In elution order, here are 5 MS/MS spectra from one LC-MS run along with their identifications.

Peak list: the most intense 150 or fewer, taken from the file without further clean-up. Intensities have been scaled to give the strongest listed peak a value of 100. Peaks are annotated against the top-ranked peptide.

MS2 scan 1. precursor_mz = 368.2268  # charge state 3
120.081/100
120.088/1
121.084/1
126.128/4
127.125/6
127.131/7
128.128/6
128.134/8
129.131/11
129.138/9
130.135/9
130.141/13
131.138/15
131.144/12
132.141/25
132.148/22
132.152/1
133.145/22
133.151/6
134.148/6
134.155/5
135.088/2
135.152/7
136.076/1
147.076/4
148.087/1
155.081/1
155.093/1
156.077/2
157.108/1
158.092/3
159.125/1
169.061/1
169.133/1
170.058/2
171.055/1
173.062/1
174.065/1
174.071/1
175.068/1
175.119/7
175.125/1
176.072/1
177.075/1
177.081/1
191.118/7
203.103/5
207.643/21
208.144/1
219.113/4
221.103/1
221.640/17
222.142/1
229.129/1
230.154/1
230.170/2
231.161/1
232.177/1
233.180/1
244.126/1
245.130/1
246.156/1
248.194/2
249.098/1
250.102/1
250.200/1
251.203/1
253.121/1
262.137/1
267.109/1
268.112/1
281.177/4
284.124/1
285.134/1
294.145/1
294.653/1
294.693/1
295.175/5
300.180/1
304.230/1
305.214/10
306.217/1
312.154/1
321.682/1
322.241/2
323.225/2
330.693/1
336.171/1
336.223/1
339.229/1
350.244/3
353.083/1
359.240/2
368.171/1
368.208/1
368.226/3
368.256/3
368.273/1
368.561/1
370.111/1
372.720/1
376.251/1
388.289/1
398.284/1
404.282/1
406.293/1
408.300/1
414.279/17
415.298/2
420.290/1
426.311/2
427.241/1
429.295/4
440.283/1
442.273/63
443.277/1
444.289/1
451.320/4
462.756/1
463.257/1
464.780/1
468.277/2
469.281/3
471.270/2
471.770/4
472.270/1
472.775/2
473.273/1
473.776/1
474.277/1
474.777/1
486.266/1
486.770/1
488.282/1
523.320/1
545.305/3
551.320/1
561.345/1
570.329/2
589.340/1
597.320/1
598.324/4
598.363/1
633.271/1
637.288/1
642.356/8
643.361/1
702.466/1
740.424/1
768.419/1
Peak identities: y1 +R = 175.119, y2 +A = 246.156, y3 +L = 359.240, y4 +E = 488.282, y5 +G = 545.305, y6 +P = 642.356, y6 2+ = 321.682, b1 2+ +[TMTpro]-R = 231.161, b4 2+ +PGE = 372.720, b6 2+ +LA = 464.780, y1-H2O = 157.108, y1-NH3 = 158.092, y2-NH3 = 229.129, b3-NH3 = 598.363, prec 3+ = 368.226, tag ion = 305.214, tag reporter = 126.128, tag reporter = 127.125, tag reporter = 127.131, tag reporter = 128.128, tag reporter = 128.134, tag reporter = 129.131, tag reporter = 129.138, tag reporter = 130.135, tag reporter = 130.141, tag reporter = 131.138, tag reporter = 131.144, tag reporter = 132.141, tag reporter = 132.148, tag reporter = 132.152, tag reporter = 133.145, tag reporter = 133.151, tag reporter = 134.148, tag reporter = 134.155, tag reporter = 135.152, tag ion 13C = 306.217, prec 3+ 13C = 368.561, y6 13C = 643.361
Call: [TMTpro]-RPGELAR 0.90
PTMs: a TMTpro tag on the N-terminus; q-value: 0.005; From protein: Disabled homolog 2-interacting protein (Dab2ip, Q3UHC7); Order not fixed by the main ion series: none

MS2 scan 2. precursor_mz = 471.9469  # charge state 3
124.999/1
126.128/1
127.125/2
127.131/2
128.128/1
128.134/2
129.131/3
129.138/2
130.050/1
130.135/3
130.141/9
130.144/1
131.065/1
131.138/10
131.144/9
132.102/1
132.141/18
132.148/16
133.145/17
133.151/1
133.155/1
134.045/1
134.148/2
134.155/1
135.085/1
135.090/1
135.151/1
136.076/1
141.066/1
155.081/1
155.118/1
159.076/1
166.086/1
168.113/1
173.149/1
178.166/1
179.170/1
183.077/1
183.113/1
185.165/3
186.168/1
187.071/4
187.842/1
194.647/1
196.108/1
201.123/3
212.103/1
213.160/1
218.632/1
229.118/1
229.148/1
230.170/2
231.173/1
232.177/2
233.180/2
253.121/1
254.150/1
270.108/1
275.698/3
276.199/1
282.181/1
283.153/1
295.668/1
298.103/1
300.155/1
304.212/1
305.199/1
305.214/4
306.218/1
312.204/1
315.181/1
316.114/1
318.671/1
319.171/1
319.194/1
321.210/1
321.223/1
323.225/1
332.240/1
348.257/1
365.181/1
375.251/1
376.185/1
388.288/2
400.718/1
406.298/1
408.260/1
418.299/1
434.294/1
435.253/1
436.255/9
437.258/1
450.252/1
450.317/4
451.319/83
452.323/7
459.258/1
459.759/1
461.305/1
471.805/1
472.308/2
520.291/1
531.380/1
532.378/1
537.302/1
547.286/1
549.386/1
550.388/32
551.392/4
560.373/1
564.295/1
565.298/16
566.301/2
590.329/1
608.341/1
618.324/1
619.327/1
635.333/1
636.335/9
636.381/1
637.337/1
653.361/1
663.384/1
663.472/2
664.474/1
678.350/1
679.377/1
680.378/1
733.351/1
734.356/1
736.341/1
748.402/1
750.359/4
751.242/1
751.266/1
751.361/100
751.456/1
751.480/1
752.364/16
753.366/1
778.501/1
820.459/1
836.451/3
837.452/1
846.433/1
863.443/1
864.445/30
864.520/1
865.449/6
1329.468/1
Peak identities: y1 +K[TMTpro] = 451.319, y2 +V = 550.388, y2 2+ = 275.698, y3 +L = 663.472, y3 2+ = 332.240, y4 +D = 778.501, b1 +[TMTpro]-M = 436.255, b2 +E = 565.298, b3 +A = 636.335, b4 +D = 751.361, b5 +L = 864.445, y1-NH3 = 434.294, y2-H2O = 532.378, b2-H2O = 547.286, b3-H2O = 618.324, b4-H2O = 733.351, b5-H2O = 846.433, a1 = 408.260, a2 = 537.302, a3 = 608.341, a5 = 836.451, AD-CO internal = 159.076, LV-CO internal = 185.165, AD internal = 187.071, DL-CO internal = 201.123, LV internal = 213.160, DL internal = 229.118, EAD-H2O internal = 298.103, ADL internal = 300.155, EAD internal = 316.114, tag ion = 305.214, tag reporter = 126.128, tag reporter = 127.125, tag reporter = 127.131, tag reporter = 128.128, tag reporter = 128.134, tag reporter = 129.131, tag reporter = 129.138, tag reporter = 130.135, tag reporter = 130.141, tag reporter = 130.144, tag reporter = 131.138, tag reporter = 131.144, tag reporter = 132.141, tag reporter = 132.148, tag reporter = 133.145, tag reporter = 133.151, tag reporter = 133.155, tag reporter = 134.148, tag reporter = 134.155, tag reporter = 135.151, LV-CO internal 13C = 186.168, y2 2+ 13C = 276.199, tag ion 13C = 306.218, b1 13C = 437.258, y1 13C = 452.323, y2 13C = 551.392, b2 13C = 566.301, b3-H2O 13C = 619.327, b3 13C = 637.337, y3 13C = 664.474, b4-H2O 13C = 734.356, b4 13C = 752.364, b4 13C2 = 753.366, a5 13C = 837.452, b5 13C = 865.449
Call: [TMTpro]-MEADLVK[TMTpro] 0.99
PTMs: a TMTpro tag on the N-terminus and a TMTpro tag on K7; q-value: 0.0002; From protein: Glutamine--tRNA ligase (Qars1, Q8BML9); Order not fixed by the main ion series: none

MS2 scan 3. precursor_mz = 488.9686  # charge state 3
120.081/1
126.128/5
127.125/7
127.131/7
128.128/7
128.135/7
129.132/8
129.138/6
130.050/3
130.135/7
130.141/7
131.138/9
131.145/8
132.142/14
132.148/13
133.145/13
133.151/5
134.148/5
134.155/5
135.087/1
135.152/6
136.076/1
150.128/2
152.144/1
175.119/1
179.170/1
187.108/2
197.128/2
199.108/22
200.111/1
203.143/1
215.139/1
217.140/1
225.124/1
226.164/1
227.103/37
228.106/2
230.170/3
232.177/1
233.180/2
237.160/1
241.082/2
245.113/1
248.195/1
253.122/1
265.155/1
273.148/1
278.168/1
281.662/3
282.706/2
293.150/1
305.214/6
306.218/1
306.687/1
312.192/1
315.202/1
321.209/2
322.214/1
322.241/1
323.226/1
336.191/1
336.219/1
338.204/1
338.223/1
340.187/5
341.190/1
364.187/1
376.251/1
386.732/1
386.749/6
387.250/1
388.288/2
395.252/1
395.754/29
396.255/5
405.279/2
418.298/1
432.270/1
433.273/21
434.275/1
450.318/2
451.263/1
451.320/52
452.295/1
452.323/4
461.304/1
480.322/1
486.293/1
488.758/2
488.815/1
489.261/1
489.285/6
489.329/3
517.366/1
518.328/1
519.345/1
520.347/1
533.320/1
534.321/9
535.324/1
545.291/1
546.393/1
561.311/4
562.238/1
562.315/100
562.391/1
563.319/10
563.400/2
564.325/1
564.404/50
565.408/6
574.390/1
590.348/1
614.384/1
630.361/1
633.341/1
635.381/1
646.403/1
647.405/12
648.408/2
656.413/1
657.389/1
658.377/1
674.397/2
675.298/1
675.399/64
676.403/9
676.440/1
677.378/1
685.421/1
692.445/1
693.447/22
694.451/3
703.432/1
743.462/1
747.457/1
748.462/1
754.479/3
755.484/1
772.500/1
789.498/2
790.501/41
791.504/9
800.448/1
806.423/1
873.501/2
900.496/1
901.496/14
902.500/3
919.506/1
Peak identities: y1 +K[TMTpro] = 451.320, y1 2+ = 226.164, y2 +L = 564.404, y2 2+ = 282.706, y3 +E = 693.447, y4 +P = 790.501, y4 2+ = 395.754, y5 2+ +L = 452.295, b1 +[TMTpro]-Q = 433.273, b2 +E = 562.315, b3 +L = 675.399, b5 +PE = 901.496, y2-H2O = 546.393, y3-H2O 2+ = 338.223, y4-H2O 2+ = 386.749, b2-NH3 = 545.291, b3-H2O = 657.389, b3-NH3 = 658.377, a1 = 405.279, a2 = 534.321, a3 = 647.405, a5 = 873.501, PE-CO internal = 199.108, PE internal = 227.103, ELP internal = 340.187, tag ion = 305.214, tag reporter = 126.128, tag reporter = 127.125, tag reporter = 127.131, tag reporter = 128.128, tag reporter = 128.135, tag reporter = 129.132, tag reporter = 129.138, tag reporter = 130.135, tag reporter = 130.141, tag reporter = 131.138, tag reporter = 131.145, tag reporter = 132.142, tag reporter = 132.148, tag reporter = 133.145, tag reporter = 133.151, tag reporter = 134.148, tag reporter = 134.155, tag reporter = 135.152, PE-CO internal 13C = 200.111, PE internal 13C = 228.106, tag ion 13C = 306.218, ELP internal 13C = 341.190, y4-H2O 2+ 13C = 387.250, y4 2+ 13C = 396.255, b1 13C = 434.275, y1 13C = 452.323, a2 13C = 535.324, b2 13C = 563.319, b2 13C2 = 564.325, y2 13C = 565.408, a3 13C = 648.408, b3 13C = 676.403, y3 13C = 694.451, y4 13C = 791.504, b5 13C = 902.500
Call: [TMTpro]-QELPELK[TMTpro] 0.99
PTMs: a TMTpro tag on the N-terminus and a TMTpro tag on K7; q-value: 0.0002; From protein: Glycerophosphocholine phosphodiesterase GPCPD1 (Gpcpd1, Q8C0L9); Order not fixed by the main ion series: none

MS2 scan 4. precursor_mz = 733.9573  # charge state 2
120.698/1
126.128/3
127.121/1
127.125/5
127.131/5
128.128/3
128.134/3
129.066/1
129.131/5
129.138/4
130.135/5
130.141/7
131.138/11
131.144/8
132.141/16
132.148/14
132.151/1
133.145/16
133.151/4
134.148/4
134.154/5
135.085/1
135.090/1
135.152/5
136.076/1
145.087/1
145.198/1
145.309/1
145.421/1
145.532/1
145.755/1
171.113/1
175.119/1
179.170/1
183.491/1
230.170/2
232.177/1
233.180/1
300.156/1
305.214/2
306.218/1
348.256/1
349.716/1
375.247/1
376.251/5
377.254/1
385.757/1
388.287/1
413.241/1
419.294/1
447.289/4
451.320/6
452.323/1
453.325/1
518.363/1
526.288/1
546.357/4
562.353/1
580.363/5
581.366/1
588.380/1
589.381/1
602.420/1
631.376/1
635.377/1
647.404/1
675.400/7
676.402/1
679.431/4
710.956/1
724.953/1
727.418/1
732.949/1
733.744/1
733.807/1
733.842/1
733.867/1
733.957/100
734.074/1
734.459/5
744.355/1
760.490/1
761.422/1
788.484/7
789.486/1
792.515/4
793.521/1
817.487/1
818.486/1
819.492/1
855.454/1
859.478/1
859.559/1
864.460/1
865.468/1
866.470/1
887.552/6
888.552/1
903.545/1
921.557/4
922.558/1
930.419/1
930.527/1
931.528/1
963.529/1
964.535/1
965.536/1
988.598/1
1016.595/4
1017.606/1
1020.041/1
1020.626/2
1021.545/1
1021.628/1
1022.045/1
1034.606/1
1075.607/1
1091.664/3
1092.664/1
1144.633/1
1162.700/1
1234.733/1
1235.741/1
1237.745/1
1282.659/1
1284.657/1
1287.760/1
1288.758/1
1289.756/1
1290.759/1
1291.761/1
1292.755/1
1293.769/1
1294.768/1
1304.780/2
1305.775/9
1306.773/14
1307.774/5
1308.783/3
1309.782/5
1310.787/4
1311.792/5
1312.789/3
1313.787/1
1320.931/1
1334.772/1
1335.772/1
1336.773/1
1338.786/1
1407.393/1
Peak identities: y1 +K[TMTpro] = 451.320, y2 +E = 580.363, y3 +V = 679.431, y4 +L = 792.515, y5 +E = 921.557, y6 +V = 1020.626, y7 +A = 1091.664, b1 +[TMTpro]-A = 376.251, b2 +A = 447.289, b3 +V = 546.357, b4 +E = 675.400, b5 +L = 788.484, b6 +V = 887.552, b7 +E = 1016.595, y2-H2O = 562.353, y5-H2O = 903.545, a1 = 348.256, a2 = 419.294, a3 = 518.363, a4 = 647.404, a5 = 760.490, a6 = 859.559, a7 = 988.598, prec-H2O 2+ = 724.953, prec 2+ = 733.957, AV internal = 171.113, AVE internal = 300.156, AVEL internal = 413.241, tag ion = 305.214, tag reporter = 126.128, tag reporter = 127.121, tag reporter = 127.125, tag reporter = 127.131, tag reporter = 128.128, tag reporter = 128.134, tag reporter = 129.131, tag reporter = 129.138, tag reporter = 130.135, tag reporter = 130.141, tag reporter = 131.138, tag reporter = 131.144, tag reporter = 132.141, tag reporter = 132.148, tag reporter = 132.151, tag reporter = 133.145, tag reporter = 133.151, tag reporter = 134.148, tag reporter = 134.154, tag reporter = 135.152, tag ion 13C = 306.218, b1 13C = 377.254, y1 13C = 452.323, y1 13C2 = 453.325, y2 13C = 581.366, b4 13C = 676.402, prec 2+ 13C = 734.459, b5 13C = 789.486, y4 13C = 793.521, b6 13C = 888.552, y5 13C = 922.558, y6 13C = 1021.628, y7 13C = 1092.664
Call: [TMTpro]-AAVELVEK[TMTpro] 0.99
PTMs: a TMTpro tag on the N-terminus and a TMTpro tag on K8; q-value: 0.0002; From protein: Monofunctional C1-tetrahydrofolate synthase, mitochondrial (Mthfd1l, Q3V3R1); Order not fixed by the main ion series: none
Looks chimeric with: [TMTpro]-ESLTEVSETVTQHK[TMTpro], 3+, precursor 732.74. Ions: y2 = 588.380, y4 = 817.487, b5 = 864.460, b6 = 963.529, y6 = 1017.606

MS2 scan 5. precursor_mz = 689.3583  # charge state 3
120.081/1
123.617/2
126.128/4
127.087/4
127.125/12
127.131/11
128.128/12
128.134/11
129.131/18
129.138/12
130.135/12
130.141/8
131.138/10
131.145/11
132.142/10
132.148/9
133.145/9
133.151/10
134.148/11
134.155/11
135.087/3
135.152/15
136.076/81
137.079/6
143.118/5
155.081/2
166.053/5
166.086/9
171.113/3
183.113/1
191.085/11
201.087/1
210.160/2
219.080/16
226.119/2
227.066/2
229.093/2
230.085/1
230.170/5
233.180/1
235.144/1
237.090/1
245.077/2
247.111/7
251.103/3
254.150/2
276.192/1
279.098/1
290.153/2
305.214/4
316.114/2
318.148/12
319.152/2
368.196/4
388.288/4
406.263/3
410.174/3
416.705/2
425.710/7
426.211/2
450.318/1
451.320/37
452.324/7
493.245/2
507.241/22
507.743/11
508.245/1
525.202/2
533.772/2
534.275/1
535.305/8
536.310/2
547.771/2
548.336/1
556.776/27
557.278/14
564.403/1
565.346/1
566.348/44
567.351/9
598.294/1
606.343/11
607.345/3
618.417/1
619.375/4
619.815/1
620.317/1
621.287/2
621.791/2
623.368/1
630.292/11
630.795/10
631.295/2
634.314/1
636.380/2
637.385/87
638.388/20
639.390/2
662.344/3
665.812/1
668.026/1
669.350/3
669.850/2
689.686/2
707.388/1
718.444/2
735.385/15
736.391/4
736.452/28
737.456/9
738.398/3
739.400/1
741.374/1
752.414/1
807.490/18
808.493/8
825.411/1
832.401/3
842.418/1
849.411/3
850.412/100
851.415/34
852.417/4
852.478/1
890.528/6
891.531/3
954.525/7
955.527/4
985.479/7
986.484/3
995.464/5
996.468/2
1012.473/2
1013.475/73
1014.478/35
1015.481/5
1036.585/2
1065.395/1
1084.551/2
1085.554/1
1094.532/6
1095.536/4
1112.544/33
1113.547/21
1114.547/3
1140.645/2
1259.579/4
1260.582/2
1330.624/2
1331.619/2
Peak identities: y1 +K[TMTpro] = 451.320, y2 +D = 566.348, y3 +A = 637.385, y4 +V = 736.452, y5 +A = 807.490, y6 +M[Oxidation] = 954.525, b1 +[TMTpro]-T = 406.263, b2 +E = 535.305, b3 +A = 606.343, b4 +E = 735.385, b5 +D = 850.412, b6 +Y = 1013.475, b7 +V = 1112.544, b8 +M[Oxidation] = 1259.579, b9 +A = 1330.624, y2-H2O = 548.336, y3-H2O = 619.375, y4-H2O = 718.444, y6-CH4SO = 890.528, b5-H2O = 832.401, b6-H2O = 995.464, b7-H2O = 1094.532, a4 = 707.388, a6 = 985.479, a7 = 1084.551, prec-CH4SO 3+ = 668.026, AV-CO internal = 143.118, AV internal = 171.113, M[Oxidation]A-CO internal = 191.085, EA internal = 201.087, M[Oxidation]A internal = 219.080, ED-H2O internal = 227.066, ED internal = 245.077, VM[Oxidation] internal = 247.111, DY-CO internal = 251.103, DY internal = 279.098, AED internal = 316.114, VM[Oxidation]A internal = 318.148, YVM[Oxidation] internal = 410.174, DYVM[Oxidation] internal = 525.202, imm(Y) = 136.076, tag ion = 305.214, tag reporter = 126.128, tag reporter = 127.125, tag reporter = 127.131, tag reporter = 128.128, tag reporter = 128.134, tag reporter = 129.131, tag reporter = 129.138, tag reporter = 130.135, tag reporter = 130.141, tag reporter = 131.138, tag reporter = 131.145, tag reporter = 132.142, tag reporter = 132.148, tag reporter = 133.145, tag reporter = 133.151, tag reporter = 134.148, tag reporter = 134.155, tag reporter = 135.152, imm(Y) 13C = 137.079, VM[Oxidation]A internal 13C = 319.152, y1 13C = 452.324, b2 13C = 536.310, y2 13C = 567.351, b3 13C = 607.345, y3 13C = 638.388, y3 13C2 = 639.390, b4 13C = 736.391, y4 13C = 737.456, y5 13C = 808.493, b5 13C = 851.415, b5 13C2 = 852.417, y6-CH4SO 13C = 891.531, y6 13C = 955.527, a6 13C = 986.484, b6-H2O 13C = 996.468, b6 13C = 1014.478, b6 13C2 = 1015.481, a7 13C = 1085.554, b7-H2O 13C = 1095.536, b7 13C = 1113.547, b7 13C2 = 1114.547, b8 13C = 1260.582, b9 13C = 1331.619
Call: [TMTpro]-TEAEDYVM[Oxidation]AVADK[TMTpro] 0.99
PTMs: a TMTpro tag on the N-terminus, oxidation on M8 and a TMTpro tag on K13; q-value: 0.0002; From protein: Microtubule-associated protein 1B (Map1b, P14873); Order not fixed by the main ion series: none

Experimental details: Sampled organism(s): Mus musculus. The sample: extract: streptavidin-enriched biotinylated proteins; fraction: fraction 5. Protease for the digest: trypsin. Fragmentation type: HCD.